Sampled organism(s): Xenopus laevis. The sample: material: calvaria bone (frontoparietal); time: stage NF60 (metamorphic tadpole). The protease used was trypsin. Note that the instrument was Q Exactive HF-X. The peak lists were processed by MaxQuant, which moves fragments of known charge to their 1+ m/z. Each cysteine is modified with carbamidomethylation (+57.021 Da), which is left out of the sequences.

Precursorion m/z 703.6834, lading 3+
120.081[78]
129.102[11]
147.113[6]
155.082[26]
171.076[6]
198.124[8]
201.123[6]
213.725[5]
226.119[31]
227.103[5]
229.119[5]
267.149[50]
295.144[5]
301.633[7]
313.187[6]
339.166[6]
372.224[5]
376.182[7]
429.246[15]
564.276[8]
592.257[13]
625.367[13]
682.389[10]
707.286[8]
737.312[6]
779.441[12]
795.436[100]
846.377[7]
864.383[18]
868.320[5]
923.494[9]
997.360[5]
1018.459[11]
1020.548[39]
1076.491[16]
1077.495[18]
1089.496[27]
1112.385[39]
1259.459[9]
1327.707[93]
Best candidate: GEGGPAGPP(ox)GAPGAPGAP(ox)GPVGPAGK - very low
Precursor neutral mass: 2108.028 Da
Matched peaks:
120.081[78] = none
129.102[11] = y1-18
147.113[6] = y1
155.082[26] = none
171.076[6] = none
198.124[8] = none
201.123[6] = none
213.725[5] = none
226.119[31] = int. GPA
227.103[5] = none
229.119[5] = none
267.149[50] = none
295.144[5] = none
301.633[7] = none
313.187[6] = y7^2+
339.166[6] = int. AGPP(ox)
372.224[5] = y4
376.182[7] = none
429.246[15] = y5
564.276[8] = none
592.257[13] = none
625.367[13] = y7
682.389[10] = y8
707.286[8] = none
737.312[6] = none
779.441[12] = none
795.436[100] = y9
846.377[7] = b11-18
864.383[18] = b11
868.320[5] = none
923.494[9] = y11
997.360[5] = none
1018.459[11] = b13
1020.548[39] = y12
1076.491[16] = none
1077.495[18] = none
1089.496[27] = b14
1112.385[39] = none
1259.459[9] = none
1327.707[93] = none